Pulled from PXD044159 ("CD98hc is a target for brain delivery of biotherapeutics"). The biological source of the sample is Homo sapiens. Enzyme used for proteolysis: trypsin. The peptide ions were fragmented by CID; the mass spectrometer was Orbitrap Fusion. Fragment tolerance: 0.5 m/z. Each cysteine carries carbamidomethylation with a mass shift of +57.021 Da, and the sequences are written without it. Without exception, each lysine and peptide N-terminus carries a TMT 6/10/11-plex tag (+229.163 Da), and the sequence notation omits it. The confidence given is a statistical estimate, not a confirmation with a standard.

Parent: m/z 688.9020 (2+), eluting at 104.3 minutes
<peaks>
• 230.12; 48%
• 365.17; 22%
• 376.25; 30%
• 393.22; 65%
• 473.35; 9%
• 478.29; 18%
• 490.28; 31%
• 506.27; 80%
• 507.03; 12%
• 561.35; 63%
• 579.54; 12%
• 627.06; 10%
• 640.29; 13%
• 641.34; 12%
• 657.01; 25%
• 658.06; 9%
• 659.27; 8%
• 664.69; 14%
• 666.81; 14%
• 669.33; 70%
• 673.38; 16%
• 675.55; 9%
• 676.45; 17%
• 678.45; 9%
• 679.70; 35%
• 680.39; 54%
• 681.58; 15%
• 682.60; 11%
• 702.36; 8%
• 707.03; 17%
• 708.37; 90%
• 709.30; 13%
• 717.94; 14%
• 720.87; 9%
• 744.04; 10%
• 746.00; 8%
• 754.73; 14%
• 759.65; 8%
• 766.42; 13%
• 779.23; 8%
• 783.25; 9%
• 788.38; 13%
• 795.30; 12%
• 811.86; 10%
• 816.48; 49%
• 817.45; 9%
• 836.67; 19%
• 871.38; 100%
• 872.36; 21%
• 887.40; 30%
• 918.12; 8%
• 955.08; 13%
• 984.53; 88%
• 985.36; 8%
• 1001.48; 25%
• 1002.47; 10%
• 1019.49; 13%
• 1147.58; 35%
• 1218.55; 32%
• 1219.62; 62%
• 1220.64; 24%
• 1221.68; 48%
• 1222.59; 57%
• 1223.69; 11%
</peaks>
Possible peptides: {"EMAFPVPK": "fairly confident"}
Bonds covered: 5 of 7
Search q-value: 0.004
Protein match: WD repeat-containing protein 90 (WDR90, Q96KV7)
Location: 204-211
Protein's organism: Homo sapiens
Precursor neutral mass: 1375.789 Da
Fragment annotation:
b(4)	708.37
y(4)	669.33
b(3)	561.35
y(5)	816.48
prec-H2O^2+	679.70
b(2)	490.28
y(6)	887.40
y(1)	376.25
b(7)	1001.48
b(4) isotope	709.30
b(7) isotope	1002.47
y(2)	473.35
y(5) isotope	817.45